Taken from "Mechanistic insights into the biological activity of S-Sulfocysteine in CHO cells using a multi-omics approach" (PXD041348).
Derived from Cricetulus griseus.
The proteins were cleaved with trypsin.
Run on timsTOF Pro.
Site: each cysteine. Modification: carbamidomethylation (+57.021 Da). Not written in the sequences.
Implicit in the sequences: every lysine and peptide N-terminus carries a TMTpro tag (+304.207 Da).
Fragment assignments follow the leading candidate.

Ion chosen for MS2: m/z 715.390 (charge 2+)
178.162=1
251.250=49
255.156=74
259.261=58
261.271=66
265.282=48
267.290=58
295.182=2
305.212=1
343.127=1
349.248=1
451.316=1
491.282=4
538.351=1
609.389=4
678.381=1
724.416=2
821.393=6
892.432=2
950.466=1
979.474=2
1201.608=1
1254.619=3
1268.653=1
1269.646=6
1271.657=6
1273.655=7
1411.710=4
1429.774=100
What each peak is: 451.32 y1 +K, 538.35 y2 +S, 609.39 y3 +A, 724.42 y4 +D, 491.28 b2 +GE, 821.39 b5 +SQD, 892.43 b6 +A, 979.47 b7 +S, 1429.77 precursor, 305.21 whole tag
Likeliest peptide: GESQDASK
Estimated confidence: good, 90%
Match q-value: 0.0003; Neutral mass: 1428.765 Da; Residues whose order the peaks leave open: G1-E2, S3-Q4